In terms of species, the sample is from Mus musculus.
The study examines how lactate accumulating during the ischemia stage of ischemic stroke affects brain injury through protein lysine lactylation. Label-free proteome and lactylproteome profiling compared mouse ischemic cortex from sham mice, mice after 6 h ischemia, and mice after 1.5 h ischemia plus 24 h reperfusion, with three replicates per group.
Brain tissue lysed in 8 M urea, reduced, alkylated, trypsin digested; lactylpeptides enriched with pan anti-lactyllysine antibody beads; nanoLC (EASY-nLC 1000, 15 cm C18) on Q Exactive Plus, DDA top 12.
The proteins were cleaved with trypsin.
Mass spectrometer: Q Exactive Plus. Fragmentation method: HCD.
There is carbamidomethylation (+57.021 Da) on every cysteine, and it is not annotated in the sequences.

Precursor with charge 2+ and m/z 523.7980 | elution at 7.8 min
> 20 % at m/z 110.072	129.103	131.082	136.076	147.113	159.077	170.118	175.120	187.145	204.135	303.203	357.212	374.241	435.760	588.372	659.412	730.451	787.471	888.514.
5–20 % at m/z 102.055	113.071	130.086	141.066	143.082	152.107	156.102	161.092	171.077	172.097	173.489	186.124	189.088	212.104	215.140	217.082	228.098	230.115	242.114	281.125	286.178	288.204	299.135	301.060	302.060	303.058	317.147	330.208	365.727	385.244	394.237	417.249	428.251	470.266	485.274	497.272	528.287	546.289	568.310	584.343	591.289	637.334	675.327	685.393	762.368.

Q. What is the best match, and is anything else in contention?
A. ASTGAAK(hib)AVGK
Chance of being right: 90%

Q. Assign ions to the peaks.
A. y1-H2O+ at 129.103 | y1-NH3+ at 130.086 | a2+ at 131.082 | b2-H2O+ at 141.066 | internal AA at 143.082 | y1+ at 147.113 | b2+ at 159.077 | internal ST-CO at 161.092 | internal ST-H2O at 171.077 | y2-H2O+ at 186.124 | internal ST at 189.088 | y2+ at 204.135 | internal TGA-H2O at 212.104 | internal TGA at 230.115 | b3-H2O+ at 242.114 | y3-NH3+ at 286.178 | b4-H2O+ at 299.135 | y3+ at 303.203 | b4+ at 317.147 | y6++ at 330.208 | y4-NH3+ at 357.212 | y7++ at 365.727 | y4+ at 374.241 | internal K(hib)AV at 385.244 | y8++ at 394.237 | internal AAK(hib)A at 428.251 | y9-H2O++ at 435.760 | y5+ at 588.372 | y6+ at 659.412 | y7+ at 730.451 | y8+ at 787.471 | y9+ at 888.514

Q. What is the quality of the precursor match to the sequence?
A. A theoretical m/z of 523.7957 puts the error at +4.5 ppm.

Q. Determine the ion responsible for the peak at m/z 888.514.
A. The m/z 888.514 peak is y9+, meaning the last 9 residues (TGAAKAVGK), charge 1+.

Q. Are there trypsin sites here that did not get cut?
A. It has none.